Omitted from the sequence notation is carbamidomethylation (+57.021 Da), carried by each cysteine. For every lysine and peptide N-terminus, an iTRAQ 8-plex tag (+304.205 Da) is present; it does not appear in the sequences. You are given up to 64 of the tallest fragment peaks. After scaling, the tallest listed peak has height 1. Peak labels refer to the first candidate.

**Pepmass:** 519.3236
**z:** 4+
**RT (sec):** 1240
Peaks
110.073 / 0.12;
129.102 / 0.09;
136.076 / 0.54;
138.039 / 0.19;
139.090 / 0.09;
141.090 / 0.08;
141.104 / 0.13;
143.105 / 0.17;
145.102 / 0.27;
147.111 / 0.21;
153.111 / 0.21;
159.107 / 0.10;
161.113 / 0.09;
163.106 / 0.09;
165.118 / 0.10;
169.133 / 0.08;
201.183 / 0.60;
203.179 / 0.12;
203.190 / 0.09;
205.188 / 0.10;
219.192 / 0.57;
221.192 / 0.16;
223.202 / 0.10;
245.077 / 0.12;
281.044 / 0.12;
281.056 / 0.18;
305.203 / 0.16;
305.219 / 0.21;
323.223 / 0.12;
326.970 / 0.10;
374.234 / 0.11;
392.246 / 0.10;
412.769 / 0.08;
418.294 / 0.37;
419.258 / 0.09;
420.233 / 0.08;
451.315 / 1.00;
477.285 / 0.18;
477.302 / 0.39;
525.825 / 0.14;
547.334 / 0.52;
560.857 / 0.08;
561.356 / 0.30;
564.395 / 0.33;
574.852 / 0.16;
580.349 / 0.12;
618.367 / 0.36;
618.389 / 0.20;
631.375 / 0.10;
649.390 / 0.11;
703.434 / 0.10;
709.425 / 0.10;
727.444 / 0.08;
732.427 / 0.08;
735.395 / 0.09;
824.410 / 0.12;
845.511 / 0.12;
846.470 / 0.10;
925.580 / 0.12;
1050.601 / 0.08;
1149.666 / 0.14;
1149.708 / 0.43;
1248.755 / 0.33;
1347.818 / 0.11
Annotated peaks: y1 at 451.315, y2 at 564.395, y7 2+ at 561.356, b1 at 392.246, b2 2+ at 412.769, b3 2+ at 477.302, b4 2+ at 525.825, b5 at 1149.708, b6 at 1248.755, b7 at 1347.818, a3 at 925.580, immonium Y at 136.076
Shortlist: {"SKEPVVVYLK": "99%"}
PTMs: only the fixed ones | Chemical formula: C76[13C]21H164N21[15N]3O24 | Bond coverage: 9 of 9 | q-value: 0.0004 | Residues whose order the peaks leave open: none

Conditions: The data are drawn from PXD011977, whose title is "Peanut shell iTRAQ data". Source organism: Arachis hypogaea. Experimental condition: run type: fraction series; material: shell; extract: high-pH reversed-phase peptide fraction; itraq channels: mixed treatment conditions. The protease here was trypsin. The spectra were recorded on TripleTOF 5600.